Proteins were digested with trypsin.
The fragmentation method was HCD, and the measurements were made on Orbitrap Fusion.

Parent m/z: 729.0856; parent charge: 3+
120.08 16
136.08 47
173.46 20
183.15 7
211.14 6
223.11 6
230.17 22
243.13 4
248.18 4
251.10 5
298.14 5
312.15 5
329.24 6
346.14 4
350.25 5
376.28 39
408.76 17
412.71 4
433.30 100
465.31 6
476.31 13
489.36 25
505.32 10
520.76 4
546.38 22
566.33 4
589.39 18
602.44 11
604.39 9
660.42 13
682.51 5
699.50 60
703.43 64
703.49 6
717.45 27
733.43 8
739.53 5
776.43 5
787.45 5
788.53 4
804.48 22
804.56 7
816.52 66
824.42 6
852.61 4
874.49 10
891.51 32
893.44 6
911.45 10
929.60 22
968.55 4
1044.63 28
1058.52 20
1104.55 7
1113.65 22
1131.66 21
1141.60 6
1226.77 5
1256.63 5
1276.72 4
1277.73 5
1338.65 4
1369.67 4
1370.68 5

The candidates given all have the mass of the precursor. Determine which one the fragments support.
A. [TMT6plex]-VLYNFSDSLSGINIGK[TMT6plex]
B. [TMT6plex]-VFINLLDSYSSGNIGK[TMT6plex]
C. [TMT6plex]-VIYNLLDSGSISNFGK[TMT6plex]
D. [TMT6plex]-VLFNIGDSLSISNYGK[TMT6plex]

Answer B: [TMT6plex]-VFINLLDSYSSGNIGK[TMT6plex]. b and y ions matched: 5 for A, 17 for B, 3 for C and 6 for D.

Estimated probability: 0.90
Annotation: y2 433.30; b5 816.52; b4 703.43; imm Y 136.08; y1 376.28; y7 891.51; b7 1044.63; y5 717.45; b6 929.60; cleaved tag 230.17; y3 546.38; b8-H2O 1113.65; y6 804.48; b8 1131.66; b3 589.39; imm F 120.08; y4 660.42; b2 476.31; y7-NH3 874.49; y9 1141.60; b1 329.24; internal-SY-CO 223.11; y6-NH3 787.45; b9-H2O isotope 1277.73; y10 1256.63; internal-SY 251.10; a5 788.53; b9-H2O 1276.72; internal-SSGN 346.14